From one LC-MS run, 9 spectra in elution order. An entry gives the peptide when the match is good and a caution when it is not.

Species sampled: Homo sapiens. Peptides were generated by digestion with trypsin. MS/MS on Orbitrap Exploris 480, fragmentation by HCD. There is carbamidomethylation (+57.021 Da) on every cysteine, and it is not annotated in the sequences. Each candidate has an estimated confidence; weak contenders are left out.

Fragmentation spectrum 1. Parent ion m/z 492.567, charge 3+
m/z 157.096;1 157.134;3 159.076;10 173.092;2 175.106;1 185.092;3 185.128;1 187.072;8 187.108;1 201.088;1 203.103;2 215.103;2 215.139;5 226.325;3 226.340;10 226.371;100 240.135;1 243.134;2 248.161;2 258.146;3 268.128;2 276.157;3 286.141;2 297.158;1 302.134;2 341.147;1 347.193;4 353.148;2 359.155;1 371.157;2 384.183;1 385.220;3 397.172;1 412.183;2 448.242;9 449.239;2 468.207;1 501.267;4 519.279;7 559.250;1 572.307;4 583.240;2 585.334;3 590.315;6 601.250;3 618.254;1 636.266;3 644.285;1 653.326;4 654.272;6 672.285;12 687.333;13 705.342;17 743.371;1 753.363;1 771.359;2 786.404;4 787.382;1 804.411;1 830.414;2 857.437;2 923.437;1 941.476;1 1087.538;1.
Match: GET(-h2o)TTEAVDAATAEK
Conf.: very weak, 35%
Alternative assignments: GETT(-h2o)TEAVDAATAEK, very weak, 35%; GETTT(-h2o)EAVDAATAEK, very weak, 10%; GETTTE(-h2o)AVDAATAEK, very weak, 5%
Source protein: Immunoglobulin G-binding protein G (spg, P06654); Measured neutral mass: 1474.679 Da
Ions assigned for the leading candidate:
705.342  y7+
687.333  y7-H2O+
672.285  b7+
159.076  a2+
448.242  y4+
187.072  b2+
519.279  y5+
590.315  y6+
654.272  b7-H2O+
786.404  y8-H2O+
572.307  y6-H2O+
501.267  y5-H2O+
347.193  y3+
601.250  b6+
258.146  y2-H2O+
276.157  y2+
185.092  internal T(-h2o)T
857.437  y9-H2O+
302.134  internal TEA
203.103  internal TT
583.240  b6-H2O+
371.157  b4+
771.359  b8+
215.103  internal VD
173.092  internal AT
286.141  internal T(-h2o)TT
353.148  b4-H2O+
268.128  internal T(-h2o)TT-H2O
804.411  y8+
787.382  y8-NH3+
157.096  internal T(-h2o)T-CO
1087.538  y11-H2O+
359.155  internal DAAT
201.088  internal EA
187.108  internal VD-CO

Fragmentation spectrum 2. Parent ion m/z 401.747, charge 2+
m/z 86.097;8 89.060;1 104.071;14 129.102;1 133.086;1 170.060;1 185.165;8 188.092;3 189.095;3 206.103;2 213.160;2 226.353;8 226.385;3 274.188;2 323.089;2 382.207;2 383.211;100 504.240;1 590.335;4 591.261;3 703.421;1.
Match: VLALMQK
Conf.: very weak, 35%
Alternative assignments: another sequence or form, moderate, 65%
Measured neutral mass: 801.479 Da
Ions assigned:
86.097  immonium L/I
185.165  a2+
590.335  y5+
213.160  b2+
703.421  y6+
129.102  y1-H2O+

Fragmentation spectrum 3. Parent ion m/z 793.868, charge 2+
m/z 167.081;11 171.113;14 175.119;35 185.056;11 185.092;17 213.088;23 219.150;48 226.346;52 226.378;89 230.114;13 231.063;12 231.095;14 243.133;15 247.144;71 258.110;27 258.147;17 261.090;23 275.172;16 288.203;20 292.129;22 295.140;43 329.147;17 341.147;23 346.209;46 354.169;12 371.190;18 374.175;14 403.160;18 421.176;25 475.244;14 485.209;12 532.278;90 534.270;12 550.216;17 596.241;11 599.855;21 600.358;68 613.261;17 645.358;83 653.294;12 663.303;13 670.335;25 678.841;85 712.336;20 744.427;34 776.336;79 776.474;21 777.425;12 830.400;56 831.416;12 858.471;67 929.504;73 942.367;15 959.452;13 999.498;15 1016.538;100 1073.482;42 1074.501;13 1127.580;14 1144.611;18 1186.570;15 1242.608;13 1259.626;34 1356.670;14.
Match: DDPS(fo)QSANVLGEAQK
Conf.: strong, 90%
Elemental formula: C64H103N19O28; Monoisotopic mass: 1585.7220 Da; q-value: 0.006; Source protein: Immunoglobulin G-binding protein A (spa, P38507); Measured neutral mass: 1585.721 Da
Ions assigned:
1016.538  y10+
532.278  y5+
678.841  y13++
645.358  y6+
929.504  y9+
858.471  y8+
346.209  y3+
1259.626  y12+
744.427  y7+
258.110  internal GEA
670.335  y13-NH3++
341.147  internal PS(fo)Q
213.088  internal DP
371.190  internal LGEA
1144.611  y11+
258.147  y2-NH3+
185.092  internal DP-CO
329.147  internal EAQ
613.261  internal PS(fo)QSAN
275.172  y2+
942.367  b9+
999.498  y10-NH3+
1127.580  y11-NH3+
1356.670  y13+
475.244  y4+
171.113  internal LG
1242.608  y12-NH3+
231.063  b2+

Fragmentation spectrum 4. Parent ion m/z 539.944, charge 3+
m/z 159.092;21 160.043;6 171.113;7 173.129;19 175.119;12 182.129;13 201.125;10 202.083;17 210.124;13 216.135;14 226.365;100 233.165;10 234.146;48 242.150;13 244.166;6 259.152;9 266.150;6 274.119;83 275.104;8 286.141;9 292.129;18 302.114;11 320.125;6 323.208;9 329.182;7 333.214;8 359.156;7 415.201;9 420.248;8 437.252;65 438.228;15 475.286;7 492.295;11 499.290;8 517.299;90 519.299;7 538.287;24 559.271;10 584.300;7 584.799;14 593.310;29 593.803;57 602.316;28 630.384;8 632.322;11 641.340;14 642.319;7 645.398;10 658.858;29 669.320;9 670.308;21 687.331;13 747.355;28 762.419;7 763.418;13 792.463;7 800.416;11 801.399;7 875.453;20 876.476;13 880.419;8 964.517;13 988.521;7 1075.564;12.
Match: no reliable match
Measured neutral mass: 1616.810 Da

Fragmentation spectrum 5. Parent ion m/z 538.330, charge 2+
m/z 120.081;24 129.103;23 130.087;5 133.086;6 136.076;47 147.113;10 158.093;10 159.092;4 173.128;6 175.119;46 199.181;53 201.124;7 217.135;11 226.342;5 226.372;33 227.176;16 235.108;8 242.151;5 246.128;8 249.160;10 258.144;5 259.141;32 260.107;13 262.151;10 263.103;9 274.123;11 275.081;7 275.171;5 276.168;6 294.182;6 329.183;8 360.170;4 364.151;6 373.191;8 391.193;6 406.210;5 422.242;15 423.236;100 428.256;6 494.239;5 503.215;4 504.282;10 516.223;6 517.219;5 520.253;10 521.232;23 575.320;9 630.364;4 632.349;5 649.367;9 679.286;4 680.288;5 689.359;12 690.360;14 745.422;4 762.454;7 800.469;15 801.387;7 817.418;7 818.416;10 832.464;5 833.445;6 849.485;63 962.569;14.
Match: ILSLQVFQK
Conf.: very strong, 99%
Elemental formula: C51H86N12O13; Monoisotopic mass: 1074.6437 Da; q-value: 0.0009; Source protein: Phosphatidate phosphatase LPIN2 (LPIN2, Q92539); Measured neutral mass: 1074.645 Da
Ions assigned:
849.485  y7+
199.181  a2+
120.081  immonium F
129.103  y1-H2O+
227.176  b2+
422.242  y3+
962.569  y8+
147.113  y1+
504.282  y4-NH3+
649.367  y5+
329.183  internal SLQ
762.454  y6+
632.349  y5-NH3+
275.171  y2+
130.087  y1-NH3+
832.464  y7-NH3+
258.144  y2-NH3+
745.422  y6-NH3+

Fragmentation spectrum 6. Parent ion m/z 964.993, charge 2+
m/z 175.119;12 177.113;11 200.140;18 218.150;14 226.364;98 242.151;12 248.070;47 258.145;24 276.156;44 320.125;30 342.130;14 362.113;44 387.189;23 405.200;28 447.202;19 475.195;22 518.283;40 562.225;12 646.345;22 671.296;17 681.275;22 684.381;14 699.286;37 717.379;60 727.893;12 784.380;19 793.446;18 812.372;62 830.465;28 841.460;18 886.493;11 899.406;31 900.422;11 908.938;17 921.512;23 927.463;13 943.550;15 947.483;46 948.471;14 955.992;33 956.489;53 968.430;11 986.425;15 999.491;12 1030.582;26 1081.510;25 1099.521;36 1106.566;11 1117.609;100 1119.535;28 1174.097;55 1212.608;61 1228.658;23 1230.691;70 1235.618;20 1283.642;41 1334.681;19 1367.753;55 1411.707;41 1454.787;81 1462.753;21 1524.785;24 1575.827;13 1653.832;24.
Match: SCNISHLSSLIAQLEEK
Conf.: very strong, 99%
Elemental formula: C81H137N23O29S; Monoisotopic mass: 1927.9673 Da; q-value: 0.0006; Source protein: Zinc finger protein RFP (TRIM27, P14373); Measured neutral mass: 1927.971 Da
Ions assigned:
1117.609  y10+
1454.787  y13+
1230.691  y11+
812.372  b7+
1212.608  b11+
717.379  y6+
1367.753  y12+
956.489  parent-NH3++
248.070  b2+
362.113  b3+
276.156  y2+
1283.642  b12+
1411.707  b13+
518.283  y4+
699.286  b6+
1099.521  b10+
955.992  parent-H2O++
899.406  b8+
830.465  y7+
405.200  y3+
1030.582  y9+
1081.510  b10-H2O+
258.145  y2-H2O+
1524.785  b14+
1653.832  b15+
387.189  y3-H2O+
475.195  b4+
681.275  b6-H2O+
646.345  y5+
784.380  a7+
447.202  a4+
841.460  y15++
671.296  a6+
986.425  b9+
943.550  y8+
684.381  y12++
727.893  y13++
242.151  internal QL
562.225  b5+
968.430  b9-H2O+

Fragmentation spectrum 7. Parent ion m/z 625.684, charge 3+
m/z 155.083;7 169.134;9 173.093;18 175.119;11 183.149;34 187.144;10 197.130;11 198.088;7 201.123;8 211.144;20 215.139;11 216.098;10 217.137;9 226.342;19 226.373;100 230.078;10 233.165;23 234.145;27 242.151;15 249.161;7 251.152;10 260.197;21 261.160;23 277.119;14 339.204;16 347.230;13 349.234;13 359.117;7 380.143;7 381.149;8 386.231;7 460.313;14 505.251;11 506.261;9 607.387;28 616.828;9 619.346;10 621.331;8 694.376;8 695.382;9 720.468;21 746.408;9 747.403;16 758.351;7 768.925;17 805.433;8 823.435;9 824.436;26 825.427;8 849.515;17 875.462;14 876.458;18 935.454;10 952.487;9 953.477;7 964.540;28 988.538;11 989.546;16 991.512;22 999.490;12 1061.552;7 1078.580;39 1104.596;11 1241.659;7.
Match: PLQPVVHIWDSETLLK
Conf.: very strong, 99%
Elemental formula: C88H139N21O24; Monoisotopic mass: 1874.0302 Da; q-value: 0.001; Source protein: Echinoderm microtubule-associated protein-like 3 (EML3, Q32P44); Measured neutral mass: 1874.030 Da
Ions assigned:
183.149  a2+
824.436  y14-NH3++
991.512  y8+
260.197  y2+
211.144  b2+
768.925  y13++
339.204  b3+
1104.596  y9+
187.144  y3++
621.331  y10++
805.433  y7+
1241.659  y10+
386.231  b7++

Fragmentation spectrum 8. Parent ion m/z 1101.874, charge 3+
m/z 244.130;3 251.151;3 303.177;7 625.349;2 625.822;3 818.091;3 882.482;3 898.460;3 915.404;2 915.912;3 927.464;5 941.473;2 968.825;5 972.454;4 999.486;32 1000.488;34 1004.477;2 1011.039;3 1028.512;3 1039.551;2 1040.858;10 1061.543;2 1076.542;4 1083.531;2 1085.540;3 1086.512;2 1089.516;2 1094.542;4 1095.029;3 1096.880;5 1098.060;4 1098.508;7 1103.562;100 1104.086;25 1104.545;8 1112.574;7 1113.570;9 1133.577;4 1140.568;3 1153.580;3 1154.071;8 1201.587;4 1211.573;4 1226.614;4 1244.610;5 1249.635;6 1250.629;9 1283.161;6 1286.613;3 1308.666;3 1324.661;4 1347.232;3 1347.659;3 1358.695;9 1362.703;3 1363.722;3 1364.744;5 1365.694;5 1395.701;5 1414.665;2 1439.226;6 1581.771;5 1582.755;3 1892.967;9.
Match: ADNKFNKEQQNAFYEILHLPN(deam)LNEEQR
Conf.: very weak, 30%
Alternative assignments: ADNKFNKEQQNAFYEILHLPNLN(deam)EEQR, very weak, 25%; another sequence or form, weak, 45%
Measured neutral mass: 3302.600 Da
Ions assigned for the leading candidate:
1000.488  y8+
1250.629  y10+
1113.570  y9+
303.177  y2+
1249.635  b21-H2O++
625.822  y10++
1363.722  y11+

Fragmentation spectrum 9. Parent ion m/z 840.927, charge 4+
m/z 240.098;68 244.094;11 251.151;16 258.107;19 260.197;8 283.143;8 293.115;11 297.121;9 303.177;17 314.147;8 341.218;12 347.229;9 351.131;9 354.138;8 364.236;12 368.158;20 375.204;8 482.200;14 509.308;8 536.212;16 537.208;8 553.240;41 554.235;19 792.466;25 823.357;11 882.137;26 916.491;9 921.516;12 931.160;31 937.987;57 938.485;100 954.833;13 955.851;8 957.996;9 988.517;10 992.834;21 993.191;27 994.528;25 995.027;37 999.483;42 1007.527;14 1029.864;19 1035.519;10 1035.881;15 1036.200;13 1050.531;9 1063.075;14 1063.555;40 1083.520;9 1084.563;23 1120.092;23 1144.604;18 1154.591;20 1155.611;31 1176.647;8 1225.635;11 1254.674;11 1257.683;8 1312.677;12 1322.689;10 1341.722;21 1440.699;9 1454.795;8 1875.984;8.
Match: EQQNAFYEILHLPNLTEEQRN(deam)GFIQSLK
Conf.: moderate, 75%
Alternative assignments: EQQNAFYEILHLPN(deam)LTEEQRNGFIQSLK, very weak, 10%; another sequence or form, very weak, 15%
Source protein: Immunoglobulin G-binding protein A (spa, P38507); Measured neutral mass: 3359.679 Da
Ions assigned for the leading candidate:
938.485  y16++ 13C
240.098  b2-H2O+
937.987  y16++
553.240  b5-H2O+
995.027  y17++ 13C
994.528  y17++
792.466  y7+
368.158  b3-H2O+
258.107  b2+
482.200  b4-H2O+
364.236  internal ILH
347.229  y3+
314.147  internal QNA
260.197  y2+